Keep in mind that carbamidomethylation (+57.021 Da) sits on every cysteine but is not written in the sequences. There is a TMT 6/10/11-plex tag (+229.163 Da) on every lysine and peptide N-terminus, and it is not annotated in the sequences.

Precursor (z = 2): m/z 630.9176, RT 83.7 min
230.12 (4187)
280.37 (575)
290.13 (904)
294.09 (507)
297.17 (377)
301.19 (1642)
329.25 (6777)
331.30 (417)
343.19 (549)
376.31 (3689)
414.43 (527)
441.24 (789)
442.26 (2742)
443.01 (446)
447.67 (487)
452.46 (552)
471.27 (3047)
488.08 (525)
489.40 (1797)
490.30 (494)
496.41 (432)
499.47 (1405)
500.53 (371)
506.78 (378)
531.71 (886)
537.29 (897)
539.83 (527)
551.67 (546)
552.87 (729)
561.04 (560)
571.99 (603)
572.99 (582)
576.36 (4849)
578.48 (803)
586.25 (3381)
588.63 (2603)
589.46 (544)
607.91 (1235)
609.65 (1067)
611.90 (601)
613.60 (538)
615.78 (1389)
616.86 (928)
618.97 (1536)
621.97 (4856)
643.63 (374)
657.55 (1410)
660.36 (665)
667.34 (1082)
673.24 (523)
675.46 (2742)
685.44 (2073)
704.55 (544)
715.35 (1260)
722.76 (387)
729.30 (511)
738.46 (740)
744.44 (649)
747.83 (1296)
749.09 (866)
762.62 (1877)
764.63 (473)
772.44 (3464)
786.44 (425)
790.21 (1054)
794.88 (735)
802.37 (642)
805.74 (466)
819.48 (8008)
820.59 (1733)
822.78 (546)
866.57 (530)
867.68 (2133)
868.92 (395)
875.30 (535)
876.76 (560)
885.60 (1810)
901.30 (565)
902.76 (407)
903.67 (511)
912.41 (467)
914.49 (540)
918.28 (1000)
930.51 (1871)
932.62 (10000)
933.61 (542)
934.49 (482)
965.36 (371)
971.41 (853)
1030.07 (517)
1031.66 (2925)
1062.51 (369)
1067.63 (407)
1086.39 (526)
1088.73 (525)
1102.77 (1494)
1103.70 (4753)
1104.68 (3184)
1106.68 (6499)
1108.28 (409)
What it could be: {"VLGSVSLK": "99%"}
Mods: only the fixed ones
Formula: C52[13C]8H107N11[15N]2O15
Calculated mass: 1259.8219 Da
Mass error: -1.0 ppm
Bonds covered: 7 of 7
Taxon: Homo sapiens
Annotation: 301.19 (a1), 329.25 (b1), 376.31 (y1), 442.26 (b2), 471.27 (a3 or y2-H2O), 489.40 (y2), 490.30 (y2 M+1), 499.47 (b3), 500.53 (b3 M+1), 576.36 (y3), 586.25 (b4), 621.97 (parent-H2O²⁺), 657.55 (y4-H2O or a5), 667.34 (b5-H2O), 675.46 (y4), 685.44 (b5), 762.62 (y5), 772.44 (b6), 819.48 (y6), 820.59 (y6 M+1), 885.60 (b7), 914.49 (y7-H2O), 932.62 (y7), 933.61 (y7 M+1)

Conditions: This sample is of Homo sapiens origin. Recorded for this sample: fraction: 5. Cleaved with trypsin. MS2 spectra: CID, acquired on Orbitrap Fusion Lumos. The fragment scans are low resolution (about ±0.5 m/z).